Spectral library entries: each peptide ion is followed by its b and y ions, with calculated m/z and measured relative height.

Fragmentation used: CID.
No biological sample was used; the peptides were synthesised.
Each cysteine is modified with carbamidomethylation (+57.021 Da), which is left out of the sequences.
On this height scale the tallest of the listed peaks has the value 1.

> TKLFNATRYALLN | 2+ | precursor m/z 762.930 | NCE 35
"230.150","0.01" [b2]
"246.145","0.01" [y2]
"338.195","0.01" [b6(2+)]
"343.234","0.02" [b3]
"359.229","0.01" [y3]
"375.219","0.01" [y6(2+)]
"388.719","0.01" [b7(2+)]
"425.743","0.01" [y7(2+)]
"430.266","0.01" [y4]
"461.261","0.01" [y8(2+)]
"466.769","0.01" [b8(2+)]
"490.302","0.02" [b4]
"518.283","0.01" [y9(2+)]
"548.301","0.01" [b9(2+)]
"591.817","0.01" [y10(2+)]
"593.329","0.02" [y5]
"604.345","0.02" [b5]
"648.359","0.01" [y11(2+)]
"675.382","0.04" [b6]
"696.904","1.00" [b12(2+)]
"712.406","0.01" [y12(2+)]
"749.430","0.01" [y6]
"776.430","0.01" [b7]
"850.478","0.04" [y7]
"921.515","0.04" [y8]
"932.531","0.06" [b8]
"1035.558","0.06" [y9]
"1095.595","0.03" [b9]
"1166.632","0.10" [b10]
"1182.627","0.07" [y10]
"1279.716","0.10" [b11]
"1295.711","0.08" [y11]
"1392.800","0.01" [b12]
"1423.806","0.01" [y12]

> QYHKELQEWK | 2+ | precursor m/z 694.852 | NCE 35
"292.129","0.01" [b2]
"333.192","0.03" [y2]
"343.666","0.01" [b5(2+)]
"352.192","0.01" [y5(2+)]
"400.208","0.01" [b6(2+)]
"429.188","0.01" [b3]
"462.235","0.01" [y3]
"464.238","0.01" [b7(2+)]
"480.761","0.01" [y7(2+)]
"528.759","0.01" [b8(2+)]
"549.291","0.05" [y8(2+)]
"557.283","0.01" [b4]
"590.293","0.01" [y4]
"621.799","0.03" [b9(2+)]
"630.822","0.03" [y9(2+)]
"686.326","1.00" [b5]
"703.377","0.01" [y5]
"799.410","0.01" [b6]
"832.420","0.02" [y6]
"927.468","0.01" [b7]
"960.515","0.02" [y7]
"1056.511","0.02" [b8]
"1097.574","0.03" [y8]
"1242.590","0.01" [b9]
"1260.637","0.01" [y9]

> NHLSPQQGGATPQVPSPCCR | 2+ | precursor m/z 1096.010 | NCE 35
"335.150","0.01" [y2]
"365.193","0.06" [b3]
"452.225","0.04" [b4]
"495.180","0.01" [y3]
"549.278","0.01" [b5]
"592.233","0.09" [y4]
"601.276","0.01" [y10(2+)]
"677.337","0.02" [b6]
"679.265","0.04" [y5]
"708.355","0.01" [b14(2+)]
"756.881","0.01" [b15(2+)]
"776.318","1.00" [y6]
"800.397","0.01" [b16(2+)]
"805.395","0.05" [b7]
"821.875","0.02" [y15(2+)]
"862.417","0.06" [b8]
"870.401","0.10" [y16(2+)]
"875.386","0.13" [y7]
"913.917","0.06" [y17(2+)]
"919.438","0.04" [b9]
"970.459","0.11" [y18(2+)]
"990.475","0.11" [b10]
"1003.445","0.03" [y8]
"1038.989","0.14" [y19(2+)]
"1100.498","0.38" [y9]
"1188.576","0.01" [b12]
"1201.545","0.20" [y10]
"1272.582","0.04" [y11]
"1316.634","0.12" [b13]
"1329.604","0.08" [y12]
"1386.625","0.18" [y13]
"1415.703","0.69" [b14]
"1512.755","0.02" [b15]
"1514.684","0.06" [y14]
"1599.787","0.08" [b16]
"1642.742","0.02" [y15]
"1696.840","0.01" [b17]
"1739.795","0.40" [y16]
"1826.827","0.26" [y17]
"1856.871","0.01" [b18]
"1939.911","0.06" [y18]

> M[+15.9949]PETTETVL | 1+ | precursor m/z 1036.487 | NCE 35
"332.218","0.01" [y3]
"374.138","0.03" [b3]
"461.261","0.01" [y4]
"475.186","0.04" [b4]
"562.308","0.01" [y5]
"576.233","0.03" [b5]
"663.356","0.01" [y6]
"705.276","0.17" [b6]
"792.399","0.07" [y7]
"806.324","0.24" [b7]
"889.451","0.02" [y8]
"905.392","1.00" [b8]

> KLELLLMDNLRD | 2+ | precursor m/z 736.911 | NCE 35
"242.186","0.05" [b2]
"290.146","0.05" [y2]
"371.229","0.07" [b3]
"382.174","0.01" [y6(2+)]
"403.230","0.04" [y3]
"421.264","0.02" [b7(2+)]
"484.313","0.13" [b4]
"495.258","0.01" [y8(2+)]
"517.273","0.45" [y4]
"592.341","0.01" [b10(2+)]
"597.397","0.35" [b5]
"616.321","0.02" [y10(2+)]
"632.300","0.35" [y5]
"670.392","0.42" [b11(2+)]
"710.481","0.38" [b6]
"763.340","0.71" [y6]
"841.522","0.17" [b7]
"876.424","1.00" [y7]
"956.549","0.31" [b8]
"989.508","0.53" [y8]
"1070.591","0.04" [b9]
"1102.593","0.31" [y9]
"1183.676","0.05" [b10]
"1231.635","0.34" [y10]
"1344.719","0.24" [y11]